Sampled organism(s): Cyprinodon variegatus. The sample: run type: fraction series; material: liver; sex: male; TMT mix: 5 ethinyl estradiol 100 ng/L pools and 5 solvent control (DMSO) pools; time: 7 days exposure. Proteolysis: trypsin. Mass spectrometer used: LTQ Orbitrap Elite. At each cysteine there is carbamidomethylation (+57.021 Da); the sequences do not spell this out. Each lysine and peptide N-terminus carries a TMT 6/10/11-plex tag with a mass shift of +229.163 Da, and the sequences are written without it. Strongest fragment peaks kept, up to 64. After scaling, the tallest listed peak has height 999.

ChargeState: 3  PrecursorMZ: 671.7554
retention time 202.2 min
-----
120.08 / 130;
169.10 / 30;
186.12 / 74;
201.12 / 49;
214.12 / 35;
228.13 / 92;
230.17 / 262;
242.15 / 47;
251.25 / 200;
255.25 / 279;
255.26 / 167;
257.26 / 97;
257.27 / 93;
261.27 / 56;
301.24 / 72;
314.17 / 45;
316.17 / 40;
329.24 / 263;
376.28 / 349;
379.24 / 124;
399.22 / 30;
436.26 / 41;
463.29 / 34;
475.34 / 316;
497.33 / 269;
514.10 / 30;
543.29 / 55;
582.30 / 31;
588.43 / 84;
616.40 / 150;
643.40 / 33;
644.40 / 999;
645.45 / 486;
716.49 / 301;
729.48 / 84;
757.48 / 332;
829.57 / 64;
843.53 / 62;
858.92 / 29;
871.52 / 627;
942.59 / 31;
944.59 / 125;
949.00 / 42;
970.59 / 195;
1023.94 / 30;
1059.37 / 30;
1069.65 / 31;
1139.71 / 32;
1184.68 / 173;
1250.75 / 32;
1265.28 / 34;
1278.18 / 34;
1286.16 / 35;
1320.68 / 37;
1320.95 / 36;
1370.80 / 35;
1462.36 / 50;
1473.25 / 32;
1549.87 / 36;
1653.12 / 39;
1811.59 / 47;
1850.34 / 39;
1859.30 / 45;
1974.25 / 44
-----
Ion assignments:
644.40: b4+
871.52: b6+
645.45: y4+
376.28: y1+
757.48: b5+
475.34: y2+
716.49: y5+
497.33: b3+
329.24: b1+
230.17: intact tag
970.59: b7+
1184.68: b9+
616.40: a4+
120.08: immonium F
944.59: y7+
228.13: int LN
729.48: a5+
588.43: y3+
186.12: int NV-CO
301.24: a1+
829.57: y6+
843.53: a6+
543.29: int PAFLN
242.15: int IAG
314.17: int VVD
316.17: int PAF
214.12: int NV
942.59: a7+
399.22: int VDIA
169.10: int PA
Best hit: VPAFLNVVDIAGLVK
Assignment confidence: 99%
PTMs: only the fixed ones | Mass error: +0.2 ppm | Share of listed intensity explained: 74% | Backbone bonds with an ion: 13 of 14 | Precursor neutral mass: 2012.244 Da | Order not shown by the fragments: P2-A3